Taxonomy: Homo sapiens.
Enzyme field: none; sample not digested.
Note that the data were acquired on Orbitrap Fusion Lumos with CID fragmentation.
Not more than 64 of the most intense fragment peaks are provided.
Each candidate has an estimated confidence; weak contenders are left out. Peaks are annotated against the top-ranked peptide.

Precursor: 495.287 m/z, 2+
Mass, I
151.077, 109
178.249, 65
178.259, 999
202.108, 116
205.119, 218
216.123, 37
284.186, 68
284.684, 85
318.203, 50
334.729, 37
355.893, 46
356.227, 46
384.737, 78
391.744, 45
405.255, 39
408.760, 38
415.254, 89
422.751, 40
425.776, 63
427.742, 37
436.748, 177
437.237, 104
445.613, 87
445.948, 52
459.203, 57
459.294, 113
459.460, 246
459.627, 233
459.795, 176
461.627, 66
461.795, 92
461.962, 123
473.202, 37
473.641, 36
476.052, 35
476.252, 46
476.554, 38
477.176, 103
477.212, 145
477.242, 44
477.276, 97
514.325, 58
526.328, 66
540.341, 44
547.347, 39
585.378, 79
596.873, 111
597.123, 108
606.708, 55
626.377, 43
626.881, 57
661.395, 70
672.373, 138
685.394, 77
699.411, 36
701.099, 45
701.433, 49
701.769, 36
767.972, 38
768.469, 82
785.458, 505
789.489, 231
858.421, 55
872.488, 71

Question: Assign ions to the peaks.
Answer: y2 +SV = 205.119 | y3 +I = 318.203 | y5 +PV = 514.325 | y6 +F = 661.395 | y7 +K = 789.489 | b4 = 476.252 | b6 +PV = 672.373 | b7 +I = 785.458 | b8 +S = 872.488 | b8++ = 436.748 | b8-H2O++ = 427.742

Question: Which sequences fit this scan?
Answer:
1) AEKFPVISV	confident, 99%

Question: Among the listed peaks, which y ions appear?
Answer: y2, y3, y5, y6 and y7.